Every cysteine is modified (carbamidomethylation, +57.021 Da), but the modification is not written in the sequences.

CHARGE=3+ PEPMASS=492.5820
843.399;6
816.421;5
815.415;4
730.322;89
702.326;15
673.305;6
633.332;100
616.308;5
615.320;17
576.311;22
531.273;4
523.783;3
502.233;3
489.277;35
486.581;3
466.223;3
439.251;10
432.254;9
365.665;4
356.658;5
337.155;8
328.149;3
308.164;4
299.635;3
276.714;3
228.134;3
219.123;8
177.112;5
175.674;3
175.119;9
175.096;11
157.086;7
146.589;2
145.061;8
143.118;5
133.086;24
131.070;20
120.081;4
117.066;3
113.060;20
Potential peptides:
  LNSDGSVGLSLEER: probable, 90%
Error: -1.5 ppm; Share of listed intensity explained: 49%; Bond coverage: 6 of 13
Fragment assignments: 117.066 -> internal-GS-CO, 145.061 -> internal-GS, 175.119 -> y1+, 228.134 -> b2+, 308.164 -> y5-H2O++, 486.581 -> prec-H2O+++, 523.783 -> y10++, 615.320 -> y5-H2O+, 633.332 -> y5+, 673.305 -> b7+, 730.322 -> b8+

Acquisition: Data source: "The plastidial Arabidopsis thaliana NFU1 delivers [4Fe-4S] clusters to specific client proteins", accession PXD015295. Organism of origin: Arabidopsis thaliana. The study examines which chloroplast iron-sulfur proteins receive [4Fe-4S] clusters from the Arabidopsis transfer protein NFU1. Conditions of this sample: material: seedlings; time: 14 days; extract: anti-GFP co-immunoprecipitate. The protein sample was treated with trypsin for digestion. MS used: Q Exactive. Fragments with a clear isotope pattern were recalculated as singly charged ions.